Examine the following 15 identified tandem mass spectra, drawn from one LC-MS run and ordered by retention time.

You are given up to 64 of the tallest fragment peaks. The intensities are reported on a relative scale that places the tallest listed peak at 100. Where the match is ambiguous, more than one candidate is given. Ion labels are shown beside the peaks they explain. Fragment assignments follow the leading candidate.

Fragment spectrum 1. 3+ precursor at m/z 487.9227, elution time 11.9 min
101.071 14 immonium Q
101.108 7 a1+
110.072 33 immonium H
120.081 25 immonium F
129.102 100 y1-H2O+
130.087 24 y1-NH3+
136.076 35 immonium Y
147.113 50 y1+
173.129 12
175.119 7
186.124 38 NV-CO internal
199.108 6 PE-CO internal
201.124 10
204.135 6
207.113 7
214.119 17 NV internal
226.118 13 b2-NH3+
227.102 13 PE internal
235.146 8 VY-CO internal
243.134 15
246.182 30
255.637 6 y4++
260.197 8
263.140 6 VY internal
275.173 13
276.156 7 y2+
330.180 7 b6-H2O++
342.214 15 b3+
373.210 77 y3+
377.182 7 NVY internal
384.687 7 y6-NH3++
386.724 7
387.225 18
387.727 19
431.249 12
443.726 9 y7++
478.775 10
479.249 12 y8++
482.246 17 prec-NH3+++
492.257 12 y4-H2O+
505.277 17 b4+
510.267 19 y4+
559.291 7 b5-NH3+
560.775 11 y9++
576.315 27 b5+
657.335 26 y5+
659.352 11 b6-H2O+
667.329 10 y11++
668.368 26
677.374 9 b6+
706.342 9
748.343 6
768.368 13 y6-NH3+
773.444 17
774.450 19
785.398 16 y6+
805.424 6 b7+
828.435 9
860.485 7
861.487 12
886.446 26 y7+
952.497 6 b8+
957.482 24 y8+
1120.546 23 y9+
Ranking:
1. KNVYATQFHPEK, probability 99%
Monoisotopic mass: 1460.7412 Da
Mass error: +3.5 ppm
Organism: Methanococcus maripaludis

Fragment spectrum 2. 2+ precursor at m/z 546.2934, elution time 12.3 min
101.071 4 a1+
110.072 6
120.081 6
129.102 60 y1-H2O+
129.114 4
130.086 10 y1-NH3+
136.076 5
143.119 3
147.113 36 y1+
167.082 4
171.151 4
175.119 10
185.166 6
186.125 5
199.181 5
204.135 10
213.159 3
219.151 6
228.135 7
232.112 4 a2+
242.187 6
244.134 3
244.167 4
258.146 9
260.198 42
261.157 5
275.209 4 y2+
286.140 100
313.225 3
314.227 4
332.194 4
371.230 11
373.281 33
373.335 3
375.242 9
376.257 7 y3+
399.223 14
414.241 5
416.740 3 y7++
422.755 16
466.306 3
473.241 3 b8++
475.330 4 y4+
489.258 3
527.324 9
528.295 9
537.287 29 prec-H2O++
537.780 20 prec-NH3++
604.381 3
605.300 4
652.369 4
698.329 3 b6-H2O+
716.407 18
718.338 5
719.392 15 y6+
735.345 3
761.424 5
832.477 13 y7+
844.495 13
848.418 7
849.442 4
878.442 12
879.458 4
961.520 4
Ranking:
1. QMIDEVTKK, probability 99%
Monoisotopic mass: 1090.5692 Da
Mass error: +2.7 ppm
Organism: Methanococcus maripaludis

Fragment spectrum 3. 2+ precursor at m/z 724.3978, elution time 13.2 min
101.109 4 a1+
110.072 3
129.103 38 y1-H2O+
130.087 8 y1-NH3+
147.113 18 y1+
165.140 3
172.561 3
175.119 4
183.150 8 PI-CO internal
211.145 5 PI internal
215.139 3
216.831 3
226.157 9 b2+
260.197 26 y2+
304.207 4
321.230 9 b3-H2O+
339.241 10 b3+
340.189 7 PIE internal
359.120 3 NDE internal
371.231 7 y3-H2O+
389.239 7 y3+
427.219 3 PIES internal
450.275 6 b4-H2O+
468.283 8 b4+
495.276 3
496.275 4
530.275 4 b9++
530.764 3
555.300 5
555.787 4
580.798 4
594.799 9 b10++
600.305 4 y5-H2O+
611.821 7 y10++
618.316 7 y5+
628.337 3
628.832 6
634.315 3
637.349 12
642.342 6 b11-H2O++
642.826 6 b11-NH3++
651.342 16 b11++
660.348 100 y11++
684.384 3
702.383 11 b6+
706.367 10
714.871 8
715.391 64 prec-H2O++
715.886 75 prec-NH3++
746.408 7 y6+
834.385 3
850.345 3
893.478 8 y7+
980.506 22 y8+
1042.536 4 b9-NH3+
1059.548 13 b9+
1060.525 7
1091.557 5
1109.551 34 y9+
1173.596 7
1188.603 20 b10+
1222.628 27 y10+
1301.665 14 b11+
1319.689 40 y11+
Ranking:
1. KPIESFKNDELK, probability 99%
Monoisotopic mass: 1446.7718 Da
Mass error: +6.4 ppm
Organism: Methanococcus maripaludis

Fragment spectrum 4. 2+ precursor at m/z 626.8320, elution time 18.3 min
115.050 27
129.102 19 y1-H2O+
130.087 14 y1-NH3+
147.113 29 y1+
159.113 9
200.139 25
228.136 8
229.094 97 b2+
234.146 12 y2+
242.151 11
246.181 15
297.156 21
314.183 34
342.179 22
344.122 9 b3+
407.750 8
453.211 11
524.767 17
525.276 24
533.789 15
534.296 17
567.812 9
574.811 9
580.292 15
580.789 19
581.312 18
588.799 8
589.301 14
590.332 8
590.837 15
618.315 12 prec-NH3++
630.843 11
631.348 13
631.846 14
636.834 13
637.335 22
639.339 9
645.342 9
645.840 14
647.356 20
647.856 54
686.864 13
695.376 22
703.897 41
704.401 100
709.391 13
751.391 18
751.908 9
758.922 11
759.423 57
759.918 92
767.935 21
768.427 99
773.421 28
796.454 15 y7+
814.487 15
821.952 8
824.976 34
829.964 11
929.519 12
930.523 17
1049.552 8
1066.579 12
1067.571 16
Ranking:
1. NNDISKFSISK, probability 90%
Monoisotopic mass: 1251.6459 Da
Mass error: +2.8 ppm
Organism: Methanococcus maripaludis
Further peaks fit a co-eluting peptide: GGNIQLNLHDGRNQIVK, 3+, precursor 626.01. Ions: b2+ 115.050, y2+ 246.181, b4+ 342.179, y7+ 814.487, y8+ 929.519, y9+ 1066.579

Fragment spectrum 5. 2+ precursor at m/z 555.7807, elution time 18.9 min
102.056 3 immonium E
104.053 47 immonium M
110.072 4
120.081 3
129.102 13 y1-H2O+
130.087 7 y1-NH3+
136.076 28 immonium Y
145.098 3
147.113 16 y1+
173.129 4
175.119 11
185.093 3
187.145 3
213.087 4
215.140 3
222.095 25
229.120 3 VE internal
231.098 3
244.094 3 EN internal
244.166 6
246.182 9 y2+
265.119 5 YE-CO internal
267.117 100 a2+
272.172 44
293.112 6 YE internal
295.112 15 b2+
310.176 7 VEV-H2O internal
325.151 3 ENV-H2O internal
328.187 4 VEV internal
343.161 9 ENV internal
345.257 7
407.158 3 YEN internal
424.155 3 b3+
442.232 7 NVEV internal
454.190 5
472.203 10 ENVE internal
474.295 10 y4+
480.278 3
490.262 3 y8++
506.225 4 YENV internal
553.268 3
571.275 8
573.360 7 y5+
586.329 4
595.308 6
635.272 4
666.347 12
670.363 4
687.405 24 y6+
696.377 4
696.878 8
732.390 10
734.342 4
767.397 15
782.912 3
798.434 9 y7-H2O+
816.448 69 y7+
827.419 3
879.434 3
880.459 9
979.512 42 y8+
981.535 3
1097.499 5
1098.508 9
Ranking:
1. MYENVEVVK, probability 99%
Monoisotopic mass: 1109.5427 Da
Mass error: +3.7 ppm
Organism: Methanococcus maripaludis

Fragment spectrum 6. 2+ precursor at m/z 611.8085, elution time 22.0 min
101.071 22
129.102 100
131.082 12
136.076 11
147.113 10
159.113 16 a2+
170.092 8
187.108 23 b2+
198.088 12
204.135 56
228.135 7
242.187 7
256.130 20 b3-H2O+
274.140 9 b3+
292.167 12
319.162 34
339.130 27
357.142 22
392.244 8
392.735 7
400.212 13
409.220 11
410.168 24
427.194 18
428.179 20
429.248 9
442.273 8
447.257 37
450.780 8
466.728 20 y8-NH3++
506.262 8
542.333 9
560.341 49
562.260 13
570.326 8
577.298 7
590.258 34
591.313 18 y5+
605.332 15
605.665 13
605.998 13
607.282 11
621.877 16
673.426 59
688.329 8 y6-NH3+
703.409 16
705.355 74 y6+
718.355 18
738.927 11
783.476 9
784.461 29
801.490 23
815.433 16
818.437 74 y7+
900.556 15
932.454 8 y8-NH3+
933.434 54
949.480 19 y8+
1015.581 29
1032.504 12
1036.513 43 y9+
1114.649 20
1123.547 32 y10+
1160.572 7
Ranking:
1. VSSMLNSELSR, probability 99%
Monoisotopic mass: 1221.6023 Da
Mass error: +0.1 ppm
Organism: Methanococcus maripaludis

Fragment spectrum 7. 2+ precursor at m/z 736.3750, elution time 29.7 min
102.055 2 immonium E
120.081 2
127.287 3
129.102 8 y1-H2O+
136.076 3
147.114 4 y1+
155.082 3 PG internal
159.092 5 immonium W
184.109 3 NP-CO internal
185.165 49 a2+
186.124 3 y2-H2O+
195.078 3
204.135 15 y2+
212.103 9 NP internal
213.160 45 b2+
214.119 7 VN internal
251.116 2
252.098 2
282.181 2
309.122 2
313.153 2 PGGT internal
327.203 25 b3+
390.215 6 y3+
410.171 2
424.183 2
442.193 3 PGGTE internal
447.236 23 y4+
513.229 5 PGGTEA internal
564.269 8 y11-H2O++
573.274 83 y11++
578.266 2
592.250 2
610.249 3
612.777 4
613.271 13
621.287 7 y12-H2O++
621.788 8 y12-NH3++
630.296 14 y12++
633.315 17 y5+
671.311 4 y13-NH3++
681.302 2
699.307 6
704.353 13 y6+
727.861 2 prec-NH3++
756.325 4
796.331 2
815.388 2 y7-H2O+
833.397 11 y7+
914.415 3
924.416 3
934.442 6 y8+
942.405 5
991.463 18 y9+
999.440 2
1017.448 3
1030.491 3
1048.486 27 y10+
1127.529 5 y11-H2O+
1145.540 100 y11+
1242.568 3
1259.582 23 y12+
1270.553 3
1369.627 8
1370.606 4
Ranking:
1. IVNPGGTEAWGWGK, probability 99%
Monoisotopic mass: 1470.7256 Da
Mass error: +6.7 ppm
Organism: Methanococcus maripaludis

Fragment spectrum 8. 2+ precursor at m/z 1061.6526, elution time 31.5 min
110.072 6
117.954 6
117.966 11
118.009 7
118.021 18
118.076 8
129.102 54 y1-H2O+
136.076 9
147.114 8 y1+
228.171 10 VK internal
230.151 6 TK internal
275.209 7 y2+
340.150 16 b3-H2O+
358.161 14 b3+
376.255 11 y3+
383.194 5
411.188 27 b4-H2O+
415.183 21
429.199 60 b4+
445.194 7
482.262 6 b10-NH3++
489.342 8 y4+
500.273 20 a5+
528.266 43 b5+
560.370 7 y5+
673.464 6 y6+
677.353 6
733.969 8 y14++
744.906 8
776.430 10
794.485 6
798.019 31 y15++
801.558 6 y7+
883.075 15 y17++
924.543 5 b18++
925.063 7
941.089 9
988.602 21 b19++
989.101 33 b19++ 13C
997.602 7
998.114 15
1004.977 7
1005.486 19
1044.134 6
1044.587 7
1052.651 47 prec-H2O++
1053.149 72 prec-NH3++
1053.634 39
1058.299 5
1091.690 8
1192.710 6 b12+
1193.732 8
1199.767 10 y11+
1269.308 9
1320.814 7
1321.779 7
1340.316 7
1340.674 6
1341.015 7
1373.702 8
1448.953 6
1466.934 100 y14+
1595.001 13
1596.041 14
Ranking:
1. EIDAVKPGLGLVEKLALTKK, probability 99%
Monoisotopic mass: 2121.2773 Da
Mass error: +6.3 ppm
Organism: Methanococcus maripaludis

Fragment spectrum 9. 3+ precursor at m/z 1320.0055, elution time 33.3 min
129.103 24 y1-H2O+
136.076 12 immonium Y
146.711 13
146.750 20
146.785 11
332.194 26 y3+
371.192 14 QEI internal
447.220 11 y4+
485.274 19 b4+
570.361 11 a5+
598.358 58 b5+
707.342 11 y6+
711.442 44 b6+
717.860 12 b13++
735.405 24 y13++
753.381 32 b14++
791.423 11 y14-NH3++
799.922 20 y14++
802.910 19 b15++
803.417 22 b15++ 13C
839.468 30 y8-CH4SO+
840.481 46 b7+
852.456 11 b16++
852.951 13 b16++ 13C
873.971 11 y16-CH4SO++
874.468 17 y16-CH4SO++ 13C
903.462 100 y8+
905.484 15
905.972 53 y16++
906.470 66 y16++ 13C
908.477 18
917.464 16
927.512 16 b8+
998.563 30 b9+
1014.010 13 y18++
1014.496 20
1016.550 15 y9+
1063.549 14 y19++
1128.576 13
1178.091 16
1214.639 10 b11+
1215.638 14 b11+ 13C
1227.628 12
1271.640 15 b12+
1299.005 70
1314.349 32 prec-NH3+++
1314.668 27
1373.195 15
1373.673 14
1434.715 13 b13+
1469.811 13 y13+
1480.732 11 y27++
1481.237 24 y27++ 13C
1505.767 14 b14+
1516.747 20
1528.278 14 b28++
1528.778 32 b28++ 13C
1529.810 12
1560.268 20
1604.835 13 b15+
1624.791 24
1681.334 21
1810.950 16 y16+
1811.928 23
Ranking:
1. KVQEIIESASEGYAVVEVSEPDEPVEKIPVM[+15.9949]LDNAK, probability 99%
Monoisotopic mass: 3956.9816 Da
Mass error: +3.3 ppm
Organism: Methanococcus maripaludis

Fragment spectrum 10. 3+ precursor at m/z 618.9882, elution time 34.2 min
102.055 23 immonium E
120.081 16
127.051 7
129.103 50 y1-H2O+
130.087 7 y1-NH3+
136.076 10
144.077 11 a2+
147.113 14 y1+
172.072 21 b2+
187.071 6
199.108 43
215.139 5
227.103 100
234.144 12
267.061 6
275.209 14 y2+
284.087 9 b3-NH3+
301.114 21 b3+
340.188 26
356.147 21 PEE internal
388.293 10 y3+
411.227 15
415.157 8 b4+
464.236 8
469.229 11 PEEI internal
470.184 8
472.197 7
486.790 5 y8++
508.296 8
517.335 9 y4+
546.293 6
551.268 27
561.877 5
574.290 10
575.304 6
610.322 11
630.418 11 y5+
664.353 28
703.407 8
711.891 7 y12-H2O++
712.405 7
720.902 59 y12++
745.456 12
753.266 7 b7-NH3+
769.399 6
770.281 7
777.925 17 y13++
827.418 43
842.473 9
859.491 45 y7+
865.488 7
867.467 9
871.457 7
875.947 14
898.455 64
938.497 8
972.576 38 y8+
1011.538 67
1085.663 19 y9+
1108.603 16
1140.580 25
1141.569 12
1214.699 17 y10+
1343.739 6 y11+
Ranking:
1. NGENPEEILNDLEIKK, probability 99%
Monoisotopic mass: 1853.9371 Da
Mass error: +3.1 ppm
Organism: Methanococcus maripaludis

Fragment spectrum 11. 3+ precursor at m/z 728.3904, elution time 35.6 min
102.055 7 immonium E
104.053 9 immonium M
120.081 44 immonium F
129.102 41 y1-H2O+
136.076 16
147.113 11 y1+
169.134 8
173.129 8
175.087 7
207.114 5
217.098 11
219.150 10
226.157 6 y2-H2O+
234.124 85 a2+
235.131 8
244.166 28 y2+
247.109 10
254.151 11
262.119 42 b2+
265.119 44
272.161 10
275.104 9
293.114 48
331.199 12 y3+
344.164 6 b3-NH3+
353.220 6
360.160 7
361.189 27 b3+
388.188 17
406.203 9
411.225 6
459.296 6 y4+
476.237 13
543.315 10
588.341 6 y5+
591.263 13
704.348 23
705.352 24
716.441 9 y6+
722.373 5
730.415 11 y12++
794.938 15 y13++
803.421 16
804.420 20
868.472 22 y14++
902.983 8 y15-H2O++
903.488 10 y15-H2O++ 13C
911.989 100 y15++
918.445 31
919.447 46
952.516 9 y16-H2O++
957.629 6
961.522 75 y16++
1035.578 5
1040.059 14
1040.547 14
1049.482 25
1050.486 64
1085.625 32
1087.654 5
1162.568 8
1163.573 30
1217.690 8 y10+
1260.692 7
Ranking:
1. NFVSFEELMEKIKEKSPK, probability 99%
Monoisotopic mass: 2182.1344 Da
Mass error: +6.9 ppm
Organism: Methanococcus maripaludis
Further peaks fit a co-eluting peptide: EYIMDVLDAEEK, 2+, precursor 727.84. Ions: b2+ 293.114, y4+ 476.237, y5+ 591.263, y6+ 704.348, y7+ 803.421, y8+ 918.445, y9+ 1049.482, b9+ 1050.486, y10+ 1162.568

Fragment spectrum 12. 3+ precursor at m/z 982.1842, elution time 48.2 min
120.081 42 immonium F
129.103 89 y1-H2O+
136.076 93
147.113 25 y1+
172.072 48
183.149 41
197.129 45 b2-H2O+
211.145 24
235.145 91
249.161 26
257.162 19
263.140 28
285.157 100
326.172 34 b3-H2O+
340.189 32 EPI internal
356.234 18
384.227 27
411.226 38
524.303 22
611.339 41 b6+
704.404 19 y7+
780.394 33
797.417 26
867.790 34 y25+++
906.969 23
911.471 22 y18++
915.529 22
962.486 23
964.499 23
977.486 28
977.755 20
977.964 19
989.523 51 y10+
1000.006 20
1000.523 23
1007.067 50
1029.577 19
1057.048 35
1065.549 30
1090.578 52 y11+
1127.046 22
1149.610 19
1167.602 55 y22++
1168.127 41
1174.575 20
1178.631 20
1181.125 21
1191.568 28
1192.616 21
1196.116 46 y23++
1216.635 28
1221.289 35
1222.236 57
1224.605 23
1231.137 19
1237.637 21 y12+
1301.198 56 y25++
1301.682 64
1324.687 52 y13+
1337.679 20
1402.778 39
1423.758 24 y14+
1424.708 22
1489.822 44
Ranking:
1. LTEPIGPWQTGDLLVSFTGEVSDIGGKK, probability 90%
Monoisotopic mass: 2943.5230 Da
Mass error: +2.7 ppm
Organism: Methanococcus maripaludis

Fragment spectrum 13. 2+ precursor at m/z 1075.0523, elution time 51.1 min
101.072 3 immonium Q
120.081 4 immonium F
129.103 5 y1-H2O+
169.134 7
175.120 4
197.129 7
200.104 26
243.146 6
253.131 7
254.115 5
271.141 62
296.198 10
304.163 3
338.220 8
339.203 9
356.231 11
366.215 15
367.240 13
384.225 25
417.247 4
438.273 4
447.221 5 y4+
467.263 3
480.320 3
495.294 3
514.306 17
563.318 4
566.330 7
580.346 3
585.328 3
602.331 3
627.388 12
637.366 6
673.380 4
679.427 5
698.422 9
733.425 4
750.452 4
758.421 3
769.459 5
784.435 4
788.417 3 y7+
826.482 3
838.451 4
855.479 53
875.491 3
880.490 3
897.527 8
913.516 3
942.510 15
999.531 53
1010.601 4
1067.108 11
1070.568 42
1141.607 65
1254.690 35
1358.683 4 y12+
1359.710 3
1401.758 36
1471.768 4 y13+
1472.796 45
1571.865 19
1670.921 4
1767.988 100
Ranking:
1. IGMTFQIQDDVLDLIGDQK, probability 90%
Monoisotopic mass: 2148.0773 Da
Mass error: +5.9 ppm
Organism: Methanococcus maripaludis

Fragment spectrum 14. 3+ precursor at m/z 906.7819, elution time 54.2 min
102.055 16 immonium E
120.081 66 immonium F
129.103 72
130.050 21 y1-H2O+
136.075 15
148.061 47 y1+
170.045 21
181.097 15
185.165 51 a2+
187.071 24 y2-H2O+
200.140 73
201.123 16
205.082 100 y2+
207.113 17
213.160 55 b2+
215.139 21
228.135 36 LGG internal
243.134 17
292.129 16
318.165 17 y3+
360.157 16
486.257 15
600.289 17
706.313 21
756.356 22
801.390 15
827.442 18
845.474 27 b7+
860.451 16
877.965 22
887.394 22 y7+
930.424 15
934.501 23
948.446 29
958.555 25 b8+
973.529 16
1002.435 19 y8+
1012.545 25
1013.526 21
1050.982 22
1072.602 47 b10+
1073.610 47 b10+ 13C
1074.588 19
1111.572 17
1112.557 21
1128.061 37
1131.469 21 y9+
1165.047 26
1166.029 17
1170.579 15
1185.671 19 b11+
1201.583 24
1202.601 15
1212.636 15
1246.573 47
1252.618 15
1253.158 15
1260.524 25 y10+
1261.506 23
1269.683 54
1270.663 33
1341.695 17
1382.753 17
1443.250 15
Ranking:
1. VLIDKFELGGISSVEEDM[+15.9949]KM[+15.9949]FLGE, probability 99%
Monoisotopic mass: 2717.3180 Da
Mass error: +2.2 ppm
Organism: Methanococcus maripaludis
Further peaks fit a co-eluting peptide: EIKWDFEPTAAAGDEVITGDVIGTVQETASIVHK, 4+, precursor 907.46. Ions: b2+ 243.134, b7+ 948.446, y9+ 1012.545, y12+ 1269.683, y13+ 1382.753

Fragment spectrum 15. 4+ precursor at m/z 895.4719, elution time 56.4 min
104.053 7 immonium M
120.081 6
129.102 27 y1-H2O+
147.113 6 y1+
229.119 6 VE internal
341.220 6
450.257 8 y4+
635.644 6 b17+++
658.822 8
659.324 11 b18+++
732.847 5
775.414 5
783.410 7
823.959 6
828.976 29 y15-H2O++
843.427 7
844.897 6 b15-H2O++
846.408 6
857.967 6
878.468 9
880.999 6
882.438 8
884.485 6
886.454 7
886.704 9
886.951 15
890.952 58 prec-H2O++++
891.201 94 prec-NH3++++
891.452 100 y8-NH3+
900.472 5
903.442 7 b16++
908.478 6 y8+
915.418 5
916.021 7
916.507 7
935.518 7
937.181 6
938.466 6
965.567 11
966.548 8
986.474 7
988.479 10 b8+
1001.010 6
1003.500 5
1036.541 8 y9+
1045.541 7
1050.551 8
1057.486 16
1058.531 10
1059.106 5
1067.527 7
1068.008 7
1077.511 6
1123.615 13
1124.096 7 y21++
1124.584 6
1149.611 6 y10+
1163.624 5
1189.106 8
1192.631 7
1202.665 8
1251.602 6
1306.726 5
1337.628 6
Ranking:
1. RIMKENTDMNVSAESVVALVEILQEMVVTTTK, probability 90%
Monoisotopic mass: 3577.8405 Da
Mass error: +5.0 ppm
Organism: Methanococcus maripaludis

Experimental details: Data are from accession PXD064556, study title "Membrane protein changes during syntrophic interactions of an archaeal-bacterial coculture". Organisms in this study: Nitratidesulfovibrio vulgaris str. Hildenborough and Methanococcus maripaludis S2. Sample details: treatment: monoculture; material: whole cells; medium: CCMA medium, anaerobic, 37 °C; time: stationary phase. Peptides were produced with trypsin as the protease. The mass spectrometer used was Orbitrap Exploris 480, with HCD as the fragmentation method.